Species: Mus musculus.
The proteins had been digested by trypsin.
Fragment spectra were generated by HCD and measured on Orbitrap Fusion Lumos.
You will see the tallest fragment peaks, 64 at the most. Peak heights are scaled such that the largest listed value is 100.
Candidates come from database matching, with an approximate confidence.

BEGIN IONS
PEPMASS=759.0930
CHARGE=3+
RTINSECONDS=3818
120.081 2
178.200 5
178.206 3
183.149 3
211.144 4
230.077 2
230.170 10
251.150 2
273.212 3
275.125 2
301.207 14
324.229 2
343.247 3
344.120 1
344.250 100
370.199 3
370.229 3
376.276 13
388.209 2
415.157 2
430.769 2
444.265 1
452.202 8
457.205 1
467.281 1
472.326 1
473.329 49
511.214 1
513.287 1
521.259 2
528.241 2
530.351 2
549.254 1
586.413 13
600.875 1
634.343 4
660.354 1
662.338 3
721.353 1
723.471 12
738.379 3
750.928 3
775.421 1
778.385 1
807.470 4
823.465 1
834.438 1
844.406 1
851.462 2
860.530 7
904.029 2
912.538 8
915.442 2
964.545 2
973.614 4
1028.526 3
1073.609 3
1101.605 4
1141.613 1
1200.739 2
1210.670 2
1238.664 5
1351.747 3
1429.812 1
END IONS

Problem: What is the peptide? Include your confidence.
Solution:
* (+229.16)-AC(+47.98)PLLANDNILHHLPK(+229.16) (0.90)

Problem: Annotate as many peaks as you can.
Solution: 473.329 = y_2, 301.207 = b_1, 376.276 = y_1, 586.413 = y_3, 723.471 = y_4, 230.170 = whole tag, 912.538 = y_14²⁺, 452.202 = b_2, 860.530 = y_5, 211.144 = int(PL), 973.614 = y_6, 807.470 = y_12²⁺, 634.343 = a_4, 662.338 = b_4, 750.928 = y_11²⁺, 273.212 = a_1, 183.149 = int(PL-CO), 251.150 = int(LH), 275.125 = int(HH), 388.209 = int(LHH), 324.229 = int(PLL), 230.077 = int(ND), 415.157 = int(ANDN), 430.769 = y_5²⁺, 1200.739 = y_8, 904.029 = y_14-NH3²⁺, 521.259 = a_3, 549.254 = b_3, 457.205 = int(NDNI), 775.421 = b_5, 1429.812 = y_10, 600.875 = y_8²⁺, 344.120 = int(NDN)

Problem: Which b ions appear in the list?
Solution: b1, b2, b3, b4 and b5.

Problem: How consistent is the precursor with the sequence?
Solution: +0.5 ppm, based on a calculated m/z of 759.0926.

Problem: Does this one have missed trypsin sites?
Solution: No missed cleavages.